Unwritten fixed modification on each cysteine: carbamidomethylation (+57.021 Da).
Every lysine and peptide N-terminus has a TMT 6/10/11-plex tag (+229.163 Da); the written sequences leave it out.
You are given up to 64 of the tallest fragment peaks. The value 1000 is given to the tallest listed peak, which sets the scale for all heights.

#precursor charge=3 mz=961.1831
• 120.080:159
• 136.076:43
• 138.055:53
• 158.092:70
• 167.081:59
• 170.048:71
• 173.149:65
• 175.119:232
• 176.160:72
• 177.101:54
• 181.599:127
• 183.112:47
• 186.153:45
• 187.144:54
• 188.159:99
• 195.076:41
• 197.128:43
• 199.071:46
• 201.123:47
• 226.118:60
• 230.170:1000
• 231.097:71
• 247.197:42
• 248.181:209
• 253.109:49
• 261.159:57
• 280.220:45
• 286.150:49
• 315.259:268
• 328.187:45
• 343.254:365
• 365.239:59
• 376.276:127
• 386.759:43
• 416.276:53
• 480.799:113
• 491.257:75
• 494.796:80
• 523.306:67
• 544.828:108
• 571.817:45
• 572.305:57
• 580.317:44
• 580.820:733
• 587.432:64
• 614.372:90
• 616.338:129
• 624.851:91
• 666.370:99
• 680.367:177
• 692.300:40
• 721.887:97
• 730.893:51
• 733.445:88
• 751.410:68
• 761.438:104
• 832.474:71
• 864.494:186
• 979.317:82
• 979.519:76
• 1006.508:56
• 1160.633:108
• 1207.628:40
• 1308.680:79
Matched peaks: 230.170 = tag ion, 580.820 = b7++, 175.119 = y1, 864.494 = y7, 680.367 = b9++, 120.080 = immonium F, 616.338 = b8++, 1160.633 = b7, 721.887 = b10-H2O++, 494.796 = b5++, 1308.680 = y11, 979.519 = y8, 491.257 = y4, 158.092 = y1-NH3, 751.410 = y6, 523.306 = b6++, 587.432 = b1, 572.305 = b7-NH3++, 730.893 = b10++, 286.150 = y2-NH3, 571.817 = b7-H2O++, 328.187 = int(VDL), 386.759 = b3++, 1207.628 = y10
Peptide call: KANSEGDAQTLTEVDLFISTQR (prob. 0.99)
Molecular formula: C118[13C]8H207N31[15N]2O43; Calculated monoisotopic mass: 2880.5235 Da; Matched intensity: 53%; Cleavages seen: 15 of 21; Protein's organism: Rattus norvegicus; Measured neutral mass: 2880.527 Da

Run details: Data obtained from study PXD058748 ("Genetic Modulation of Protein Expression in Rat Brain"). Organism: Rattus norvegicus. Sample details: material: whole brain. Proteolysis was carried out with trypsin. Recorded with HCD fragmentation (instrument: Orbitrap Fusion).